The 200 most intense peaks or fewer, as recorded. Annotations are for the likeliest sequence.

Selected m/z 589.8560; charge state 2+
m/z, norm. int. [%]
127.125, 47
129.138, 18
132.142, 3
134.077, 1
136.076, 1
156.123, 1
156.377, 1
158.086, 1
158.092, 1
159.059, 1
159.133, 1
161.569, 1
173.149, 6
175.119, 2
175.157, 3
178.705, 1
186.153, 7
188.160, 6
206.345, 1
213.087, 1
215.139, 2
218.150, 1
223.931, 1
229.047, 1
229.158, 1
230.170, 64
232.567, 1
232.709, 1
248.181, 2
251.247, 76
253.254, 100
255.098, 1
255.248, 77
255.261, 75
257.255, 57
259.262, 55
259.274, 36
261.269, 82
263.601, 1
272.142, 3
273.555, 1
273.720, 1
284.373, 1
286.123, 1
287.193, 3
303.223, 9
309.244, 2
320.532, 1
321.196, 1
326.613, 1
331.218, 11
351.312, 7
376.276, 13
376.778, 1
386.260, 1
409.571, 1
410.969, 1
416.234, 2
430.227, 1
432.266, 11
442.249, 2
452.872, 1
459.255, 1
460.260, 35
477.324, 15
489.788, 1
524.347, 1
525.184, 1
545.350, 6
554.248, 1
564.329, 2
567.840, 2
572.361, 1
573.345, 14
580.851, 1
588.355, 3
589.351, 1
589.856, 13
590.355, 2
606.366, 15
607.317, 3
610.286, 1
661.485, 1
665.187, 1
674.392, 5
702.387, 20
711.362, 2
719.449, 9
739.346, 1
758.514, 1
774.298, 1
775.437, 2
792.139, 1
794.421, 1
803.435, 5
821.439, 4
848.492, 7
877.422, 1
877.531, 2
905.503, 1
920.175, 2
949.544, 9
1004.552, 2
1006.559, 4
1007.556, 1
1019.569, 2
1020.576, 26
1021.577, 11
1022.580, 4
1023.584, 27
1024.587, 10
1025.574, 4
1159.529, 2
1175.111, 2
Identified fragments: y1+ +K(tmt) 376.28; y2+ +T 477.32; y3+ +E 606.37; y4+ +I 719.45; b4+ 460.26; b5+ +I 573.35; b6+ +E 702.39; b7+ +T 803.44; y3-H2O+ 588.36; b4-H2O+ 442.25; a5+ 545.35; a6+ 674.39; a7+ 775.44; parent-H2O++ 580.85; parent++ 589.86; whole tag 230.17; tag reporter 127.13; tag reporter 129.14; parent++ isotope 590.36
Shortlist: {"GFRVIETK(tmt)": "35%"}
Precursor neutral mass: 1177.697 Da

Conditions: Source organism: Mytilus galloprovincialis. Recorded for this sample: material: oocytes; multiplexed conditions: seawater control, DMSO 1.5 M, ethylene glycol 1.5 M, each cryoprotectant with flash freezing or monitored slow freezing; fraction: 2. Proteolytic enzyme: trypsin. What were the spectra measured on? LTQ Orbitrap Elite.